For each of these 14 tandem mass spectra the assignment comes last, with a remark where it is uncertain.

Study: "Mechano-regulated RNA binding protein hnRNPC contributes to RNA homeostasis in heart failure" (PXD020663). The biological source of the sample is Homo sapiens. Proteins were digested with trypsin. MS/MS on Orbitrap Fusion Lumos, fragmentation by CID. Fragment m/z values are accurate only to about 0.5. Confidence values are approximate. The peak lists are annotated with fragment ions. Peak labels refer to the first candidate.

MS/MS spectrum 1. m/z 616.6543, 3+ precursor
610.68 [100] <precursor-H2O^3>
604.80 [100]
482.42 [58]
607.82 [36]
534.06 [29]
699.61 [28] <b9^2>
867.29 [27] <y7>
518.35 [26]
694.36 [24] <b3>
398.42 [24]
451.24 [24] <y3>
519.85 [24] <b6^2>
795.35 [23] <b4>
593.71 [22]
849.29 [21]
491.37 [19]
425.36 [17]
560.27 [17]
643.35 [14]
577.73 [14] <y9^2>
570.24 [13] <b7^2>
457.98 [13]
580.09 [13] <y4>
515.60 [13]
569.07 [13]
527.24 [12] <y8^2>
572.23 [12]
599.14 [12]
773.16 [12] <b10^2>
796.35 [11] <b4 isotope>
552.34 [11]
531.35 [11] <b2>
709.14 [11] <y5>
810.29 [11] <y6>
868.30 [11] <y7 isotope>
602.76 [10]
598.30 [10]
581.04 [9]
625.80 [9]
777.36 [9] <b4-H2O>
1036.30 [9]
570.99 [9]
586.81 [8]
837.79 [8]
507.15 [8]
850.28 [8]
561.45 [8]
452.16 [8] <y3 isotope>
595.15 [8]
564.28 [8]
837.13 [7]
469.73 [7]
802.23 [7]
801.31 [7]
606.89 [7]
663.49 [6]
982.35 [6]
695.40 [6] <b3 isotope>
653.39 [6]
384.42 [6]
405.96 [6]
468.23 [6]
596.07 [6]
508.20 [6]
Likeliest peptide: (tmtpro)-LIYTWGTEEFER
ID confidence: 99%
Could also be: none close
Modified residues: a TMTpro tag on the N-terminus
Formula: C80[13C]7H127N17[15N]2O25
Cleavages seen: 9 of 11
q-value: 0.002

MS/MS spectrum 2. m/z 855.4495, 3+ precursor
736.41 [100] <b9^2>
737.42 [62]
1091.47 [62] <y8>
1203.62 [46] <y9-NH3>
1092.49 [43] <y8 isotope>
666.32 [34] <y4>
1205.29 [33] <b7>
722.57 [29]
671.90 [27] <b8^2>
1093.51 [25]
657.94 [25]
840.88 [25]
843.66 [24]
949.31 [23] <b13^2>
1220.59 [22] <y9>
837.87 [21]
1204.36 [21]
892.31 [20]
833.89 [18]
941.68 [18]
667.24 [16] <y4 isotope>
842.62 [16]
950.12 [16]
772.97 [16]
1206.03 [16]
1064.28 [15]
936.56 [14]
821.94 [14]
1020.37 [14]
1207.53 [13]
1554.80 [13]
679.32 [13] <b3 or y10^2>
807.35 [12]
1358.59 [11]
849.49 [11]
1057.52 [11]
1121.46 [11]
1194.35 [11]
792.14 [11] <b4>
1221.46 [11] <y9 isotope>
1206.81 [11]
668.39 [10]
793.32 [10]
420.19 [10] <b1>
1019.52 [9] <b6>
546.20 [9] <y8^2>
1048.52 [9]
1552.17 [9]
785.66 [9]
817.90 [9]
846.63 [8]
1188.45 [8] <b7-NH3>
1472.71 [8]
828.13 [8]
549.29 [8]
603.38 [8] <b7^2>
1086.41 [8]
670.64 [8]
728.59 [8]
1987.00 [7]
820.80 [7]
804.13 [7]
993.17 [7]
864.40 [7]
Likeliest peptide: (tmtpro)-DQMLVQWHEPVNDGGTK(tmtpro) isolated at M+2
ID confidence: 90%
Could also be: none close
Modified residues: a TMTpro tag on the N-terminus and a TMTpro tag on K17
Formula: C100[13C]14H178N26[15N]4O34S
Cleavages seen: 7 of 16
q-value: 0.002

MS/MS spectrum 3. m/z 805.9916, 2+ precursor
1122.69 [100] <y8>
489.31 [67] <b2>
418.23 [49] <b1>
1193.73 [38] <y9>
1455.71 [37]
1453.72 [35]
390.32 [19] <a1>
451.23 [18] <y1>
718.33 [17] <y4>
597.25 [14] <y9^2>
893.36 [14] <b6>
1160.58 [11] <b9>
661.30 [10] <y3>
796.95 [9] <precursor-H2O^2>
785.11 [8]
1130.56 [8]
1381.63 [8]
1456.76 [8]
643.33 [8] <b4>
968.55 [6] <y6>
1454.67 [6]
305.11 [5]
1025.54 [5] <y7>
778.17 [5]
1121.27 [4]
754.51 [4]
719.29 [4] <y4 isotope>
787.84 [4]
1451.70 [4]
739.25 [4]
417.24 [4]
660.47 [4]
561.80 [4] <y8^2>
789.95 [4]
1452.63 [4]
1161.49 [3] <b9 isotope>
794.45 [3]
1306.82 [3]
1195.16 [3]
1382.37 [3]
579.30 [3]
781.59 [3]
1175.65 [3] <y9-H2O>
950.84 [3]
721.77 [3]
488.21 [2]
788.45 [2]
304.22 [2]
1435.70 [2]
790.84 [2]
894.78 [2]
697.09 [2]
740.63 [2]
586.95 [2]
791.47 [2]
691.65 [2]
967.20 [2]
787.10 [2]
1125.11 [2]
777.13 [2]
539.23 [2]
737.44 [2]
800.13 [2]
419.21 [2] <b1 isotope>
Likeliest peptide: (tmtpro)-IAPGYSGPLK(tmtpro)
ID confidence: 99%
Could also be: none close
Modified residues: a TMTpro tag on the N-terminus and a TMTpro tag on K10
Formula: C63[13C]14H125N13[15N]4O19
Cleavages seen: 7 of 9
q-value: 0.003

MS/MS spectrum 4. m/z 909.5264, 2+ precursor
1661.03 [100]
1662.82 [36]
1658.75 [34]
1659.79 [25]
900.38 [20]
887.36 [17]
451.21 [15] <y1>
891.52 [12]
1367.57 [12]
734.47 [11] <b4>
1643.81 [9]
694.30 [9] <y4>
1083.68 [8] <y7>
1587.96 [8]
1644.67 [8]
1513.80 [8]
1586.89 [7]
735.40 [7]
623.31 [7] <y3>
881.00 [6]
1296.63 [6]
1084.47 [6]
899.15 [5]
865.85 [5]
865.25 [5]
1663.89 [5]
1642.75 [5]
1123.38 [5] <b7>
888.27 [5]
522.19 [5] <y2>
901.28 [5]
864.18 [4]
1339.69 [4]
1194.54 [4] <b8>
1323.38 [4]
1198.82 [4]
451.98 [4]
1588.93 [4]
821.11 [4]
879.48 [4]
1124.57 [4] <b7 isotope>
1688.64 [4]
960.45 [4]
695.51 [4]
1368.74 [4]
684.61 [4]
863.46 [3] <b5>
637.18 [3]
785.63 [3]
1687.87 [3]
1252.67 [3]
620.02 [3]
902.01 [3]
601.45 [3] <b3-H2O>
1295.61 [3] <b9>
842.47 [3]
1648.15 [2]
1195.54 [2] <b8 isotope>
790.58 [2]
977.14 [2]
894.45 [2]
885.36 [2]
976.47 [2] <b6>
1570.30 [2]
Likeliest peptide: (tmtpro)-ASRDEIFATAK(tmtpro) isolated at M+1
ID confidence: 90%
Could also be: none close
Modified residues: a TMTpro tag on the N-terminus and a TMTpro tag on K11
Formula: C68[13C]14H135N17[15N]4O24
Cleavages seen: 7 of 10
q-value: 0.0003

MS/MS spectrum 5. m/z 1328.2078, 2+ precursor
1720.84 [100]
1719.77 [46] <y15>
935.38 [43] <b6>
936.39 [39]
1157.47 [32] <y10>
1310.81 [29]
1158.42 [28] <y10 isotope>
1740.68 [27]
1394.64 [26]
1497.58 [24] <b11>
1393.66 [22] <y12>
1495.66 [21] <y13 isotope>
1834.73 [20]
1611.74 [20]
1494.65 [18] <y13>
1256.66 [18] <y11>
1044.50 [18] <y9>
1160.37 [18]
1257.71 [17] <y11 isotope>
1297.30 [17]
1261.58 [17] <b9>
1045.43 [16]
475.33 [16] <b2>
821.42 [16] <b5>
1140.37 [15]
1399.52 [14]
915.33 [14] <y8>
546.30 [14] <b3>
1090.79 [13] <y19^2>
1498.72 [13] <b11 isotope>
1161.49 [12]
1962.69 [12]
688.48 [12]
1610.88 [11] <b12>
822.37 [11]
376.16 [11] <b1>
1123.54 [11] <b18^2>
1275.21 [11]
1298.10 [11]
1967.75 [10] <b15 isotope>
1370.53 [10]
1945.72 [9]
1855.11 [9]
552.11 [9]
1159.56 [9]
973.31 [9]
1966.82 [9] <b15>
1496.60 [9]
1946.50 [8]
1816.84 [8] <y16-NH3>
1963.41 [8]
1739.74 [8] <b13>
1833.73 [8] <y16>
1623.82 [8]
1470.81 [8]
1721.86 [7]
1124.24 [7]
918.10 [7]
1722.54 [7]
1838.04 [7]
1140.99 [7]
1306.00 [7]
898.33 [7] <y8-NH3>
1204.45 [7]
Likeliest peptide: (tmtpro)-AVAFQNPQTHVIENLHAAAYR isolated at M+1
ID confidence: 55%
Could also be: (tmtpro)-AVAFQN(deam)PQTHVIENLHAAAYR, 25%; (tmtpro)-AVAFQNPQ(deam)THVIENLHAAAYR, 10%
The extra dalton could be deamidation or an isotope peak.

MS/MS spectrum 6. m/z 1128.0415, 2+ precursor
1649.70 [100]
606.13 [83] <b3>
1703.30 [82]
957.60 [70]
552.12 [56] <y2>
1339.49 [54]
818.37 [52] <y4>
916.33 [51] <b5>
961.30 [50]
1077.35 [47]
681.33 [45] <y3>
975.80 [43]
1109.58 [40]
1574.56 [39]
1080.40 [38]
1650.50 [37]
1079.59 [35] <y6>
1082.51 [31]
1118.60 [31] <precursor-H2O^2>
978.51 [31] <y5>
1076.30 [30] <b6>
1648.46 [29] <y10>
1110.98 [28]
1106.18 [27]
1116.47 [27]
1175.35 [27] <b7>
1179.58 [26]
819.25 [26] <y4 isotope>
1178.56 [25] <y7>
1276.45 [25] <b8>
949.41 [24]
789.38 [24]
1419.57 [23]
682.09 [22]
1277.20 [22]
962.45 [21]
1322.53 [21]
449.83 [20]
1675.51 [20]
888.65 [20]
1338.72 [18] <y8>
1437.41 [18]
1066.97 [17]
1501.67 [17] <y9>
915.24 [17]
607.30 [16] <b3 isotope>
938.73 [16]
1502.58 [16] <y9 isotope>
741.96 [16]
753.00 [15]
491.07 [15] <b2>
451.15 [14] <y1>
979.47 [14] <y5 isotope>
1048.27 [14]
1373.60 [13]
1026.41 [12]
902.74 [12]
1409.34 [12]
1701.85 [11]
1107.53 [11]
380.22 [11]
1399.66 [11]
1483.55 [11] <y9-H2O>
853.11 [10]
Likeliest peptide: (tmtpro)-GEDFYC(cam)VTC(cam)HETK(tmtpro) isolated at M+1
ID confidence: 99%
Could also be: none close
Modified residues: a TMTpro tag on the N-terminus, carbamidomethylation on C6, carbamidomethylation on C9 and a TMTpro tag on K13
Formula: C85[13C]14H150N20[15N]4O31S2
Cleavages seen: 11 of 12
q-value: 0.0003

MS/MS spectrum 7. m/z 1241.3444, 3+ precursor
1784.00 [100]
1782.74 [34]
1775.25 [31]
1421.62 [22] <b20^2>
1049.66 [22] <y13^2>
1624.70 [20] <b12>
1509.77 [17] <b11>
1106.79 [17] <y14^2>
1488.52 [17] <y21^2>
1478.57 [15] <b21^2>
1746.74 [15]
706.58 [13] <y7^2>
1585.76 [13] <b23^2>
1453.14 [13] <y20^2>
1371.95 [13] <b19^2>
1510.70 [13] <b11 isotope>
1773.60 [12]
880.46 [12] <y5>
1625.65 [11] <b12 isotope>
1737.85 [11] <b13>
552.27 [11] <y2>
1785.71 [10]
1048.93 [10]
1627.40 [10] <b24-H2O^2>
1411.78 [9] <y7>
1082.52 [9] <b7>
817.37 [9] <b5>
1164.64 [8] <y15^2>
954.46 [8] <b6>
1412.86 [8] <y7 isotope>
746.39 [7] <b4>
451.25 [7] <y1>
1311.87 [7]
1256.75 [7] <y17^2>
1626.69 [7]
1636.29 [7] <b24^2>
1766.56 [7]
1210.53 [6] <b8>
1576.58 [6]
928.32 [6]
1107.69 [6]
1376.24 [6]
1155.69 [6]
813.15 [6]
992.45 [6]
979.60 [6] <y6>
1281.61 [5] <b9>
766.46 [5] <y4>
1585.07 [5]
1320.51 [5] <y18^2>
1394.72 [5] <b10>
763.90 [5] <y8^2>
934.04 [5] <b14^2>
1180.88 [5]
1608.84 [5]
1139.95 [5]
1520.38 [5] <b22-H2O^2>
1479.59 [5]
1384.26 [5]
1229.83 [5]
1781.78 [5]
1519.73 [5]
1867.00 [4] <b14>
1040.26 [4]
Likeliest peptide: (tmtpro)-ALQEAHQQALDDLQ(deam)AEEDK(tmtpro)VNTLTK(tmtpro)
ID confidence: 65%
Could also be: (tmtpro)-ALQEAHQQALDDLQAEEDK(tmtpro)VNTLTK(tmtpro) isolated at M+1, 25%
The extra dalton could be deamidation or an isotope peak.

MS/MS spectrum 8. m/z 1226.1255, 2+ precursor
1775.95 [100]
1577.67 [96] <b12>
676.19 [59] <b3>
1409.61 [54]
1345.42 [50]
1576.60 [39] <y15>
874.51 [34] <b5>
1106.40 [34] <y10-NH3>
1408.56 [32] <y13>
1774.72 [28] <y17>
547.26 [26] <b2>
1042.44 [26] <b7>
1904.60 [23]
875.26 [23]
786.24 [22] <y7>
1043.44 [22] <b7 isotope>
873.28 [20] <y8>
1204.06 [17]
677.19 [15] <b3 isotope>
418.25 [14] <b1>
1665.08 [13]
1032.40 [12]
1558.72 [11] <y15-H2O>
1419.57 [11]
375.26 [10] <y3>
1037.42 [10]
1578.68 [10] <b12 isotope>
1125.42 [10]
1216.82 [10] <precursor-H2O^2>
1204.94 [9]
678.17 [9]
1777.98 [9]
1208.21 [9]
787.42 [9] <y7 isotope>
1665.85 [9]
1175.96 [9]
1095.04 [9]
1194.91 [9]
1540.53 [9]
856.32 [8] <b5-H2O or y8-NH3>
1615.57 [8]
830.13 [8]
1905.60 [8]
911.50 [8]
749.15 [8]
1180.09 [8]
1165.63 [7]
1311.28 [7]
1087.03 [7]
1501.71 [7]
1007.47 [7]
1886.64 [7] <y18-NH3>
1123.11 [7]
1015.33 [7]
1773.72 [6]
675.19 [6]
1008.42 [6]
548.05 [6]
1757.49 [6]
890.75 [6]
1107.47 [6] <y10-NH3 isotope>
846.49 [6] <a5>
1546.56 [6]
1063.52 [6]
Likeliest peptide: (tmtpro)-LEEPTPAPSTSYSPQADSLR isolated at M+1
ID confidence: 99%
Could also be: none close
Modified residues: a TMTpro tag on the N-terminus
Formula: C100[13C]7H169N25[15N]2O38
Cleavages seen: 8 of 19
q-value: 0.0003

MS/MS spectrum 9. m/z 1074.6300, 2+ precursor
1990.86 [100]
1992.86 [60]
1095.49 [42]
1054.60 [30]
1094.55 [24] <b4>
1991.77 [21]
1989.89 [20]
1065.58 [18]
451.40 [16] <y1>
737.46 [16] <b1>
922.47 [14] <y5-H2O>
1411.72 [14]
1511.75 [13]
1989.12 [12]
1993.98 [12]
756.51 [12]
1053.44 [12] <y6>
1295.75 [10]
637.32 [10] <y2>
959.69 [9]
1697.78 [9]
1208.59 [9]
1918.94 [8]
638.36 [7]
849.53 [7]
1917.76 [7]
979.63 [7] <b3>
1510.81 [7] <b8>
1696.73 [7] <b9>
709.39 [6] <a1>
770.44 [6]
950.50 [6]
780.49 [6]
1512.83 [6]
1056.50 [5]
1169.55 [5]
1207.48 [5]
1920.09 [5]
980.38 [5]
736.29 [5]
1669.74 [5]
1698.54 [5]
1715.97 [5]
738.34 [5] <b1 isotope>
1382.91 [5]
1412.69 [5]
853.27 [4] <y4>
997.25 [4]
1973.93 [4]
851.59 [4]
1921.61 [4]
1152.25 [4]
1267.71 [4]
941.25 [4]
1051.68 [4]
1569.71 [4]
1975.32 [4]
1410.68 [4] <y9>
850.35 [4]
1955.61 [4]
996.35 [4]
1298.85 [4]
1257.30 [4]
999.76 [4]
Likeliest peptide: (tmtpro)-K(tmtpro)LEDLSSEWK(tmtpro) isolated at M+1
ID confidence: 99%
Could also be: none close
Modified residues: a TMTpro tag on the N-terminus, a TMTpro tag on K1 and a TMTpro tag on K10
Formula: C79[13C]21H162N16[15N]6O28
Cleavages seen: 6 of 9
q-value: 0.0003

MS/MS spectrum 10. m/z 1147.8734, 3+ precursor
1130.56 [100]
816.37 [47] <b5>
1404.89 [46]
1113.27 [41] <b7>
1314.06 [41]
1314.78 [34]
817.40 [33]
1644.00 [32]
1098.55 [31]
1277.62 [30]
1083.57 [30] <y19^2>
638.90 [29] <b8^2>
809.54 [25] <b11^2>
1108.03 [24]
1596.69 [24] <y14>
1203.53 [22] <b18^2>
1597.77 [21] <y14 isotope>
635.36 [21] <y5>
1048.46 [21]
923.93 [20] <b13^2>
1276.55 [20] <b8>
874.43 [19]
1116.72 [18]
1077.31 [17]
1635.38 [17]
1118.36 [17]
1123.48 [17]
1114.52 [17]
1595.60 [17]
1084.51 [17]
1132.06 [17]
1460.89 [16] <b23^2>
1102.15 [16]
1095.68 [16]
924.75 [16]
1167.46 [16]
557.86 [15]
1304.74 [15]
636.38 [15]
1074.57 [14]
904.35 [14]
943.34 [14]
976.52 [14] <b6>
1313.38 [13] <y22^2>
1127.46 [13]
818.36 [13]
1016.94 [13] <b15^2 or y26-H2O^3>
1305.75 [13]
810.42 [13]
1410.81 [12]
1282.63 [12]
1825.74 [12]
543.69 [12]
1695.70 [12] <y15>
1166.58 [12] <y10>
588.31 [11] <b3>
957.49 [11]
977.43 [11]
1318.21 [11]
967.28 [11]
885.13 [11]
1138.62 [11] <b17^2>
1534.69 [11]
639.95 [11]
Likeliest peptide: (tmtpro)-ALVLDC(cam)HYPEDEVGQ(deam)EDEAESDIFSIR
ID confidence: 40%
Could also be: anything else, 60%

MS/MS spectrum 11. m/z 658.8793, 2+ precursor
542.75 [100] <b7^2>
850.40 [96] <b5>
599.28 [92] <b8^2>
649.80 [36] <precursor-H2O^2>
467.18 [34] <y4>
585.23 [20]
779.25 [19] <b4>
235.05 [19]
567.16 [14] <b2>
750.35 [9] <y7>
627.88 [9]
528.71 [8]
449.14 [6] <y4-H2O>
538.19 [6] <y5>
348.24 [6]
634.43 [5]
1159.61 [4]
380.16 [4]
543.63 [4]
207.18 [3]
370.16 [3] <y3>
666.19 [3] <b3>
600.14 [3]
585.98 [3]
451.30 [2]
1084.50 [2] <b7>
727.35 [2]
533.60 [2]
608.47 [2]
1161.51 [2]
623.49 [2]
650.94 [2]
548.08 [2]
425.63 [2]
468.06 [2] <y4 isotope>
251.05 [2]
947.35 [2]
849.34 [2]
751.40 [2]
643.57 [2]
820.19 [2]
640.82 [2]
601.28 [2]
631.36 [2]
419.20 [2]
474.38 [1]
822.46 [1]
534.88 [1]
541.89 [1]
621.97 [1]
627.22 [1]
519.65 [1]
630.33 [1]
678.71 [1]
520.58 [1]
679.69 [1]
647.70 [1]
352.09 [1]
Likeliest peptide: (tmtpro)-FDVLAPHLT
ID confidence: 99%
Could also be: none close
Modified residues: a TMTpro tag on the N-terminus
Formula: C56[13C]7H98N12[15N]2O16
Cleavages seen: 7 of 8
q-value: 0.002

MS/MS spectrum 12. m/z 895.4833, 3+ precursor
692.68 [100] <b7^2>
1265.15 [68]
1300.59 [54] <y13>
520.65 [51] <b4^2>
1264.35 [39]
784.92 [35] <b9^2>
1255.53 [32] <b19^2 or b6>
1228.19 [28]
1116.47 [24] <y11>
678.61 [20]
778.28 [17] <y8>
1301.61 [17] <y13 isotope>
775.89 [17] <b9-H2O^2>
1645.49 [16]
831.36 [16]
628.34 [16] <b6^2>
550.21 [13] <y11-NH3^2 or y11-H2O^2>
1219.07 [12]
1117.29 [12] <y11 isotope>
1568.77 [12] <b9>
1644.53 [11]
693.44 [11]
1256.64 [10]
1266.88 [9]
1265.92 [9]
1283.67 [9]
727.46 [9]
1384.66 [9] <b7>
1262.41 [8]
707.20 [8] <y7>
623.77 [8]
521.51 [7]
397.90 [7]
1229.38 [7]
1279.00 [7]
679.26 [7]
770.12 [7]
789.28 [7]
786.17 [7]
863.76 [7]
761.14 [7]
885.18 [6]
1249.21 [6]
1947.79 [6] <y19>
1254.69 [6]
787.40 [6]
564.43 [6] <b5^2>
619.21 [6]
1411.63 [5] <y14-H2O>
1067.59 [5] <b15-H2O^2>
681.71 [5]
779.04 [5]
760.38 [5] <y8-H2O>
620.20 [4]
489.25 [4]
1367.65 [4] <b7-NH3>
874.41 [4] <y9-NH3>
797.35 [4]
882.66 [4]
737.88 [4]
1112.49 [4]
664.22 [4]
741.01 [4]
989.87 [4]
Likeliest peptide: (tmtpro)-K(tmtpro)TSN(deam)SQEPSPQLASSVASTR
ID confidence: 95%
Could also be: none close
Modified residues: a TMTpro tag on the N-terminus, a TMTpro tag on K1 and deamidation on N4
Formula: C100[13C]14H192N28[15N]4O41
Cleavages seen: 8 of 19
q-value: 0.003

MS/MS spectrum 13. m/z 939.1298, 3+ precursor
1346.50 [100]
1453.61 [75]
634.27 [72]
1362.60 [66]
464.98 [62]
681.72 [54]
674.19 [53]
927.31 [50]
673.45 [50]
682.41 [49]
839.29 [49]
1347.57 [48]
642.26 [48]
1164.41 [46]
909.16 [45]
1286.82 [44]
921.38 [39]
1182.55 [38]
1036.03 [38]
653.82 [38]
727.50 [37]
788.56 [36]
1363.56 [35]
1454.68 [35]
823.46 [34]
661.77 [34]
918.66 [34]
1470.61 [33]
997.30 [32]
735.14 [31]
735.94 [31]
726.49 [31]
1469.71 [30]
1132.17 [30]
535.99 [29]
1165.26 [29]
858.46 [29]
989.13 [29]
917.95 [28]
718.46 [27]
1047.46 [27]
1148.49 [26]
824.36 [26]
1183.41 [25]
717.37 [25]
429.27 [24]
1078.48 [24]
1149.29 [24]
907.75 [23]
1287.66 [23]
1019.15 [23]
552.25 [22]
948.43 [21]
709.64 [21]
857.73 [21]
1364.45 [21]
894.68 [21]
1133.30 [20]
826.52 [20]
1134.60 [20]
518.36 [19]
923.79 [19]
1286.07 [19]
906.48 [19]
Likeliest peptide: unidentified

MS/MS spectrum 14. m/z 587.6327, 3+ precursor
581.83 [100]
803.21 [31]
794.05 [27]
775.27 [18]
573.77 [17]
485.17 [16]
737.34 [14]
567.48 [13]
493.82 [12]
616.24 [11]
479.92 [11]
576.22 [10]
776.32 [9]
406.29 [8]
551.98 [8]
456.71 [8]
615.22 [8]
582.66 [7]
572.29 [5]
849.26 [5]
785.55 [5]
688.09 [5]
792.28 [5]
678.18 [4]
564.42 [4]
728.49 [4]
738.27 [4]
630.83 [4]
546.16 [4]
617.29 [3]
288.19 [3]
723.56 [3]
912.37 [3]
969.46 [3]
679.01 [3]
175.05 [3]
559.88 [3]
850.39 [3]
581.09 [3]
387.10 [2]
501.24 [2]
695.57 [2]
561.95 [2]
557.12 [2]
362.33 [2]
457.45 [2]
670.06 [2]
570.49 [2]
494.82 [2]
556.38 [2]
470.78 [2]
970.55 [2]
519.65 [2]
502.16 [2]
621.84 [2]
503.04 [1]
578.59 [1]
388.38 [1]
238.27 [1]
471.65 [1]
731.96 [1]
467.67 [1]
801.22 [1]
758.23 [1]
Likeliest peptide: unknown